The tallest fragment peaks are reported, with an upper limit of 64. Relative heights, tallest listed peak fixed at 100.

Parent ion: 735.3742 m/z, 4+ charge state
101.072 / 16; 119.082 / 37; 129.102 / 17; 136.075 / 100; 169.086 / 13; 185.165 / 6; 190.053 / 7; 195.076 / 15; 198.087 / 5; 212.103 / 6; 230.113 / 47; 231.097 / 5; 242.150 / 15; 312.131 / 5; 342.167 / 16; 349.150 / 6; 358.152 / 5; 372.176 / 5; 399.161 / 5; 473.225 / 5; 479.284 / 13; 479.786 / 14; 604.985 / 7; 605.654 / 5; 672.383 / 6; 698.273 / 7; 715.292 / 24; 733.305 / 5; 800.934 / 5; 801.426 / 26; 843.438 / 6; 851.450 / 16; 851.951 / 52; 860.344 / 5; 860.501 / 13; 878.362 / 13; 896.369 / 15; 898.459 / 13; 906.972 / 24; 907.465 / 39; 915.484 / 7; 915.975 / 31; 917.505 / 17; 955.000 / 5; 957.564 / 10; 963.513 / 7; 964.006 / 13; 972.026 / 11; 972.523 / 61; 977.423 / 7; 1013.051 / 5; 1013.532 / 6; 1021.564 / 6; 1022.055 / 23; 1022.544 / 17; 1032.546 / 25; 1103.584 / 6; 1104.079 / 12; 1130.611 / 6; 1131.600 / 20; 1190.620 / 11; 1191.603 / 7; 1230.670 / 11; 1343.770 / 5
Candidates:
  TQGGSQSSYVLQTEELVVN[+0.9840]KQQRETK, 85%
  TQGGSQSSYVLQTEELVVNKQ[+0.9840]QRETK, 5%
  TQGGSQSSYVLQTEELVVNKQQ[+0.9840]RETK, 5%
These differ only in where the modification sits.
PTMs: deamidation on N19 | Calculated monoisotopic mass: 2937.4680 Da | Precursor error: -0.1 ppm | Backbone bonds with an ion: 13 of 25 | Source protein: Semenogelin-2 (SEMG2, Q02383) | Residues: 186-211 | Neutral mass: 2937.468 Da | Residues whose order the peaks leave open: T1-Q2, G3-Q6, K20-K26
Fragment matches for the leading candidate:
917.505	y(7)
1032.546	y(8)
1131.600	y(9)
1230.670	y(10)
1343.770	y(11)
672.383	y(11)²⁺
801.426	y(13)²⁺
851.951	y(14)²⁺
915.975	y(15)²⁺
972.523	y(16)²⁺
1022.055	y(17)²⁺
1103.584	y(18)²⁺
1190.620	y(20)²⁺
230.113	b(2)
733.305	b(8)
896.369	b(9)
129.102	y(1)-H2O
843.438	y(14)-NH3²⁺
906.972	y(15)-H2O²⁺
907.465	y(15)-NH3²⁺
963.513	y(16)-H2O²⁺
964.006	y(16)-NH3²⁺
1013.051	y(17)-H2O²⁺
1013.532	y(17)-NH3²⁺
212.103	b(2)-H2O
715.292	b(8)-H2O
878.362	b(9)-H2O
977.423	b(10)-H2O
231.097	internal TE
242.150	internal LQ
372.176	internal EEL
473.225	internal TEEL
101.072	imm. Q
136.075	imm. Y
1104.079	y(18)²⁺ isotope

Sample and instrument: Sampled organism(s): Homo sapiens. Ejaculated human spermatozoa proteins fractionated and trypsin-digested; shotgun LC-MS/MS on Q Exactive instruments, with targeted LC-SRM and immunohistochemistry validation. Sample conditions: material: ejaculated spermatozoa. The proteins underwent trypsin digestion. Ion dissociation was performed by HCD.